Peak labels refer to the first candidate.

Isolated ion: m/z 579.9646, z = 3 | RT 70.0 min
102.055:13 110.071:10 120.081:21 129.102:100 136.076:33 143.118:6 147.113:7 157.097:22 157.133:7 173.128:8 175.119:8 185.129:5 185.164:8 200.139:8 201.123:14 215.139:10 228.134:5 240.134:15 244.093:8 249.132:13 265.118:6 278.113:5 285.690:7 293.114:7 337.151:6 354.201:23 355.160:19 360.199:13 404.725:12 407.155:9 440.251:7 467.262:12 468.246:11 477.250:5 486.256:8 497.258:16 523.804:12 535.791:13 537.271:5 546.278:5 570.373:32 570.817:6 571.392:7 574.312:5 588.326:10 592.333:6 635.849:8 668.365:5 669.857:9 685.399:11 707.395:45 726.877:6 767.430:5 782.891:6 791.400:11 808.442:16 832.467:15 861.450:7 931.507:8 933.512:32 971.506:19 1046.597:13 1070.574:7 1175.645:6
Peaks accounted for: 175.119 = y_1+ | 570.373 = y_5+ | 285.690 = y_5++ | 685.399 = y_6+ | 832.467 = y_7+ | 933.512 = y_8+ | 467.262 = y_8++ | 1046.597 = y_9+ | 523.804 = y_9++ | 1175.645 = y_10+ | 588.326 = y_10++ | 669.857 = y_11++ | 726.877 = y_12++ | 791.400 = y_13++ | 157.097 = b_2+ | 782.891 = y_13-NH3++ | 129.102 = a_2+ | 200.139 = KA internal | 215.139 = IT internal | 244.093 = EN internal | 265.118 = YE-CO internal | 278.113 = NY internal | 293.114 = YE internal | 407.155 = ENY internal | 440.251 = DPVK internal | 102.055 = E immonium | 120.081 = F immonium | 136.076 = Y immonium
Top candidate: GVENYEITFDPVKAR (confident, 99%)
Mods: none
Molecular formula: C78H120N20O25
Calculated mass: 1736.8733 Da
Cleavages seen: 10 of 14
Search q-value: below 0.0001
Precursor neutral mass: 1736.872 Da

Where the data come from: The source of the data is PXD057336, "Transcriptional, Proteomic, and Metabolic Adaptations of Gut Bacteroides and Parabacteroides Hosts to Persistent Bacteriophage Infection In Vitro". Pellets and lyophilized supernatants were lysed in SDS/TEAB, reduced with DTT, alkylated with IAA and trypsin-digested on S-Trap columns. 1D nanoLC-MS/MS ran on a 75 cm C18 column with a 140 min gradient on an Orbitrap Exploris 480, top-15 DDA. Digestion protease: trypsin. MS/MS on Orbitrap Exploris 480, fragmentation by HCD.